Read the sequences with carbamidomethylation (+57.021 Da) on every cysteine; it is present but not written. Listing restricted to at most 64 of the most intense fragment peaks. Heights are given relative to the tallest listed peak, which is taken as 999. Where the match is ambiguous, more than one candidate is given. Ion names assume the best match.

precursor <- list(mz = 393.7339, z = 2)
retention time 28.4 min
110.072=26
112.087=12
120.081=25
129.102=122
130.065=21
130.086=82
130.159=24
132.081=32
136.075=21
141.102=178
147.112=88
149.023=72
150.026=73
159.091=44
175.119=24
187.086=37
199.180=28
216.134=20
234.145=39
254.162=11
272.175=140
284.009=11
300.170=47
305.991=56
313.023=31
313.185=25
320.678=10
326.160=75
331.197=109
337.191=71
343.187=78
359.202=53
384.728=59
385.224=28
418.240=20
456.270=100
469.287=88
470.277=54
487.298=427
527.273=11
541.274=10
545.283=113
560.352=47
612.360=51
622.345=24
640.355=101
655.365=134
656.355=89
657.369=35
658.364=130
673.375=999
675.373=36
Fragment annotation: {"112.087": "imm. R-NH3", "129.102": "y1-H2O", "130.086": "y1-NH3", "147.112": "y1", "159.091": "imm. W", "216.134": "y2-H2O", "234.145": "y2", "254.162": "internal-RP", "272.175": "a2", "300.170": "b2", "313.185": "y3-H2O", "320.678": "b5++", "331.197": "y3", "337.191": "y5++", "343.187": "internal-WR", "384.728": "precursor-H2O++", "385.224": "precursor-NH3++", "456.270": "b3", "469.287": "y4-H2O", "487.298": "y4", "527.273": "internal-WRPS", "612.360": "a5", "622.345": "b5-H2O", "640.355": "b5", "655.365": "y5-H2O", "656.355": "y5-NH3", "673.375": "y5"}
Ranking:
1. LWRPSK 98%
Elemental formula: C37H59N11O8 | Mass error: -2.0 ppm | Matched intensity: 71% | Cleavages seen: 5 of 5 | Species: Homo sapiens | Observed mass: 785.453 Da

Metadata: organism=Homo sapiens. The enzyme used for digestion was trypsin. The technique used to fragment the peptides was HCD.